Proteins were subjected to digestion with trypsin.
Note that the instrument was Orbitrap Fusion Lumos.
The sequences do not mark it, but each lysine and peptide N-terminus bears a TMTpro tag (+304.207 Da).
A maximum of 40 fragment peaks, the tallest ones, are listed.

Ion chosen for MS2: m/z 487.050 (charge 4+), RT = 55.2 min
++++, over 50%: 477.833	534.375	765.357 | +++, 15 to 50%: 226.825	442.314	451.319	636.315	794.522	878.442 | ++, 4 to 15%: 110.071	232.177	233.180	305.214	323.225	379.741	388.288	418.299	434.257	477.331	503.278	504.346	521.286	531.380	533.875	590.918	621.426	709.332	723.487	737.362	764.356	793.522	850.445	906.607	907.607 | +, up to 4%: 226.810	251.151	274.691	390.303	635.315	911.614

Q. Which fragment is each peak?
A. 305.21 whole tag, 434.26 b1+, 442.31 y2++, 451.32 y1+, 477.83 y3++, 503.28 b2-H2O+, 504.35 internal AK, 521.29 b2+, 534.38 y4++, 590.92 y5++, 636.32 b3+, 737.36 a4+, 765.36 b4+, 850.45 a5+, 878.44 b5+

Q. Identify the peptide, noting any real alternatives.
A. ESDELIAKK
P(correct): 99%